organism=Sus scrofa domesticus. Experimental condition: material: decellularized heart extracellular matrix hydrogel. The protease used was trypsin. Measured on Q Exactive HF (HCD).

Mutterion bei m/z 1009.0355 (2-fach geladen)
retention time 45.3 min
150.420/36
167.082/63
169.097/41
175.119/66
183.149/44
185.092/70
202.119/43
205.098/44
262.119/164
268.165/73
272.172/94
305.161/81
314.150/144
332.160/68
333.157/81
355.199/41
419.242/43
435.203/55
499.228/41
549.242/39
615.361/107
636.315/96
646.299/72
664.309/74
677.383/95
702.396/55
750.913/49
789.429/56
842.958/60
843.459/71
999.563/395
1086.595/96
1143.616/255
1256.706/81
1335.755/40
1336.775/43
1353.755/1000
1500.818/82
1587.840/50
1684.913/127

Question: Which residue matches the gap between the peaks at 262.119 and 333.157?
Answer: The interval measures 71.038 and matches alanine (A), residue mass 71.037.

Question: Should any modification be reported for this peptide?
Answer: No reportable modification.

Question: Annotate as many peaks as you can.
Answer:
- 175.119: y1 +R
- 272.172: y2 +P
- 419.242: y3 +F
- 615.361: y5 +PV
- 702.396: y6 +S
- 789.429: y7 +S
- 999.563: y9 +PL
- 1086.595: y10 +S
- 1143.616: y11 +G
- 1256.706: y12 +L
- 1353.755: y13 +P
- 677.383: y13++
- 1500.818: y14 +F
- 750.913: y14++
- 1587.840: y15 +S
- 1684.913: y16 +P
- 842.958: y16++
- 205.098: b2 +FG
- 262.119: b3 +G
- 333.157: b4 +A
- 664.309: b7 +PSF
- 1335.755: y13-H2O
- 499.228: b6-H2O
- 646.299: b7-H2O
- 305.161: a4
- 636.315: a7
- 167.082: internal-PS-H2O
- 169.097: internal-AP
- 185.092: internal-PS
- 268.165: internal-PLG
- 314.150: internal-PSF-H2O
- 332.160: internal-PSF
- 355.199: internal-PLGS
- 843.459: y16++ 13C

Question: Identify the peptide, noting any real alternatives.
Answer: {"FGGAPSFPLGSPLSSPVFPR": 0.99}

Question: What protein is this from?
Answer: Desmin (DES, P02540), residues 18 to 37; number of other genes with the same peptide: 3.

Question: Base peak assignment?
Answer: The peak at m/z 1353.755 is the ion y13, which here means the last 13 residues (PLGSPLSSPVFPR), charge 1+.